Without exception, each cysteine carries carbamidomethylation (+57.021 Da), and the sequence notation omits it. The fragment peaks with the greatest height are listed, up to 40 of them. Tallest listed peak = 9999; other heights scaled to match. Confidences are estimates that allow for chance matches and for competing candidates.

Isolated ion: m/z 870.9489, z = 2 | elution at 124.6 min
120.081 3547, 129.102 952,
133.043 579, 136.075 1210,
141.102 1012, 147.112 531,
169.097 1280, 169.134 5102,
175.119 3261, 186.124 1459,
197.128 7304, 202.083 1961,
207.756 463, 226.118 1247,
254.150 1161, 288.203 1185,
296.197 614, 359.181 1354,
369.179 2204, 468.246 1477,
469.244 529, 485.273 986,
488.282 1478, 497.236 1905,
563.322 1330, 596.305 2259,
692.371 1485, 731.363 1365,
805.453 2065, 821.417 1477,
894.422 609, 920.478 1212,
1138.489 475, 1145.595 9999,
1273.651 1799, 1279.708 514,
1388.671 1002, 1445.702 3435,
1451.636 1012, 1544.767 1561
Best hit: VPVGDQPQDIEFQIR - very high
Elemental formula: C77H121N21O25
Precursor error: -0.6 ppm
Intensity explained: 76%
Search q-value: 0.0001
Precursor neutral mass: 1739.883 Da
Residues whose order the peaks leave open: V1-P2, P7-Q8, F12-Q13
Peak labels: immonium F at 120.08; a2 at 169.13; y1 at 175.12; b2 at 197.13; QP internal at 226.12; PVG internal at 254.15; y2 at 288.20; b3 at 296.20; PVGD internal at 369.18; b5 at 468.25; PVGDQ internal at 497.24; y4 at 563.32; b6 at 596.31; y5 at 692.37; y6 at 805.45; b8 at 821.42; y7 at 920.48; y9 at 1145.60; y10 at 1273.65; y11 at 1388.67; y12 at 1445.70; y13 at 1544.77

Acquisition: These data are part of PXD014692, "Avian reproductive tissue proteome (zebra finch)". Species sampled: Taeniopygia guttata. Sample details: run type: fraction series; extract: RIPA buffer protein extract, SDS-PAGE in-gel tryptic digest. The digestion used trypsin. Measured on Q Exactive (HCD).